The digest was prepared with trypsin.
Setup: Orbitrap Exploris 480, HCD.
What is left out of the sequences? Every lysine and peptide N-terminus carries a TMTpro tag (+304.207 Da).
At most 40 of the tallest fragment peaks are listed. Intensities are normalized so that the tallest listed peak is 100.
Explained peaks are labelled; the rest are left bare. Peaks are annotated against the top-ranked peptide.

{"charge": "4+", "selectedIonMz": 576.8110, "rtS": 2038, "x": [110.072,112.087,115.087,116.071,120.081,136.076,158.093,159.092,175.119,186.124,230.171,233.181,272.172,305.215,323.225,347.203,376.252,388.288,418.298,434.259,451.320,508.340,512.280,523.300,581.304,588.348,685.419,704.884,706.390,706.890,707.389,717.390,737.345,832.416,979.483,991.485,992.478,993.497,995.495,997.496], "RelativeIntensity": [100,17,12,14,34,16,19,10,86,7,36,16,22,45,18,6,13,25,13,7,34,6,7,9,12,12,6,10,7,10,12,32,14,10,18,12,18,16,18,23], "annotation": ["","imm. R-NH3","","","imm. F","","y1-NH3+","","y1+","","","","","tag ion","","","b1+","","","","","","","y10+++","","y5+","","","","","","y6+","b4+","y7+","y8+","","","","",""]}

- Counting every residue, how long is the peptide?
  Length: 14 residues.

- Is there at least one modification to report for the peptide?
  No, none to report.

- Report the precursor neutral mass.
  2303.215 Da [(m/z − 1.00728) × 4].

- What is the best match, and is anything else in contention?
  AMDDKRFDEATQLR, probability 99%

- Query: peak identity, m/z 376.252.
  The signal at m/z 376.252 corresponds to b1+, namely the first residue (A), charge 1+.

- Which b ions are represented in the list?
  b1 and b4.

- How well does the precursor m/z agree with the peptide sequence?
  Error -1.7 ppm vs. calculated m/z 576.8120.